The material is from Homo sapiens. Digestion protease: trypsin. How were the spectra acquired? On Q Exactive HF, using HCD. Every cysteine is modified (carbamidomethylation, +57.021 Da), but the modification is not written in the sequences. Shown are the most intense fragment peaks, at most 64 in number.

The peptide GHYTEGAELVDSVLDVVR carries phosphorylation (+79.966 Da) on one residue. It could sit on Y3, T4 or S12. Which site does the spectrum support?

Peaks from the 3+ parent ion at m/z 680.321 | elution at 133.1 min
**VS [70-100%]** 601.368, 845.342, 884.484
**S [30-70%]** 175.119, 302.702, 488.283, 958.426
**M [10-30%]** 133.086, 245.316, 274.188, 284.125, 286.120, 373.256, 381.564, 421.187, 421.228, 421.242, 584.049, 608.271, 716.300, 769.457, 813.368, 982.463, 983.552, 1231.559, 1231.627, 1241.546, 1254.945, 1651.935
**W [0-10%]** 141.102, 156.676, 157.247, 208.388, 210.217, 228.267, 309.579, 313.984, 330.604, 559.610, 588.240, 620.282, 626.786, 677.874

The modification sits at S12, so the peptide is GHYTEGAELVDS(+79.97)VLDVVR. ion(s): b7 at 716.300, b8 at 845.342 and b9 at 958.426 | fits: S12 | does not fit: T4. S12, not Y3, is consistent with b7 at 716.300, b8 at 845.342 and b9 at 958.426.

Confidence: 0.99
Marked peaks: 884.484: y8-H3PO4; 601.368: y5; 845.342: b8; 488.283: y4; 958.426: b9; 175.119: y1; 373.256: y3; 716.300: b7; 769.457: y7-H3PO4; 982.463: y8; 274.188: y2; 983.552: y9-H3PO4; 1241.546: b12-H3PO4; 588.240: b5